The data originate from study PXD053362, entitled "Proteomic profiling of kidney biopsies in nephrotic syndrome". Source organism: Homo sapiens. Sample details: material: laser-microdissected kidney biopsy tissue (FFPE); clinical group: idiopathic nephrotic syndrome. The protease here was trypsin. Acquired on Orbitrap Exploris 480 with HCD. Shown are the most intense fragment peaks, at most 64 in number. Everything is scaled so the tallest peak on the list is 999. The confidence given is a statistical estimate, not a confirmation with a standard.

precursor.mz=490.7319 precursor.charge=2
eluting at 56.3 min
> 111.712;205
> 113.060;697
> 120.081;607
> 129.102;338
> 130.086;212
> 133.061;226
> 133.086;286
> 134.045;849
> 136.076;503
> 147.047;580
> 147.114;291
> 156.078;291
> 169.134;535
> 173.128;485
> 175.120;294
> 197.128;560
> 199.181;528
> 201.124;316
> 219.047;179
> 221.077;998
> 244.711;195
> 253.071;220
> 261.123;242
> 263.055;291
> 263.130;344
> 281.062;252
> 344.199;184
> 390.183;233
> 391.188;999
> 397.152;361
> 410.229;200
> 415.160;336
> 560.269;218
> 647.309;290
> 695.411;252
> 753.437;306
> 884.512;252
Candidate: PVFSESLSD
Certainty: almost certain
PTMs: none | Calculated mass: 979.4498 Da | Precursor mass error: -0.6 ppm | Matched intensity: 30% | Bonds covered: 6 of 8 | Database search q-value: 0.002 | From protein: Mitochondrial import inner membrane translocase subunit Tim8 A (TIMM8A, O60220) | Species: Homo sapiens | Precursor neutral mass: 979.449 Da | Order taken from the database: P1-V2, S4-E5
Interpreted peaks: {"134.05": "y_1", "221.08": "y_2", "197.13": "b_2", "344.20": "b_3", "560.27": "b_5", "647.31": "b_6", "169.13": "a_2", "120.08": "imm F"}